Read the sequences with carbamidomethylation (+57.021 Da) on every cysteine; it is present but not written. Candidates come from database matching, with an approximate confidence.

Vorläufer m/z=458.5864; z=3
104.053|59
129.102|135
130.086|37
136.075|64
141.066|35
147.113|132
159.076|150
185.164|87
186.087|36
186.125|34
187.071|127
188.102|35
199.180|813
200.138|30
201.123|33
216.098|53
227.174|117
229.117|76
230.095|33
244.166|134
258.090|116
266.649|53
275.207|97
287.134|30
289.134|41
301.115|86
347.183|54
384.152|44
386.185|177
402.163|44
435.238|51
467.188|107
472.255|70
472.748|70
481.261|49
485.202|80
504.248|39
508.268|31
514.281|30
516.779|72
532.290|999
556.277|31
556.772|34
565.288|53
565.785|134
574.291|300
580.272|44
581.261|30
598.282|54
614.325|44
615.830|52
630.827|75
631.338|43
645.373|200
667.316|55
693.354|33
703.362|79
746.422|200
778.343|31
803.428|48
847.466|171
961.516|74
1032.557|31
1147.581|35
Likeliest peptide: LIDANTTIPCKK
Confidence in the match: confident, 99%
Modified residues: only the fixed ones
Elemental formula: C59H104N16O19S
Precursor mass error: -0.8 ppm
Bond coverage: 11 of 11
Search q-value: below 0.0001
Protein: Chaperone protein DnaK (dnaK, A0A6N2W131)
Organism: Bacteroides intestinalis
Observed mass: 1372.737 Da
Matched peaks: y4 = 532.29, a2 = 199.18, y10²⁺ = 574.29, y6 = 746.42, y5 = 645.37, PCK internal = 386.19, y7 = 847.47, DA-CO internal = 159.08, y1-H2O = 129.10, y10-NH3²⁺ = 565.79, y1 = 147.11, DA internal = 187.07, b2 = 227.17, PC internal = 258.09, y2 = 275.21, DAN internal = 301.12, ID internal = 229.12, y11²⁺ = 630.83, y8 = 961.52, y9²⁺ = 516.78, y8-NH3²⁺ = 472.75, y8-H2O²⁺ = 472.26, y4²⁺ = 266.65, y10-H2O²⁺ = 565.29, NT internal = 216.10, y3 = 435.24, y8²⁺ = 481.26, b11²⁺ = 614.33, DANT internal = 402.16, CK internal = 289.13, y1-NH3 = 130.09, AN internal = 186.09, NT-CO internal = 188.10, y10 = 1147.58, ID-CO internal = 201.12, PC-CO internal = 230.10, y9-NH3²⁺ = 508.27, y9 = 1032.56, ANT internal = 287.13, y4-H2O = 514.28

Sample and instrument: The protease used was trypsin. Run on Orbitrap Exploris 480, fragmented with HCD.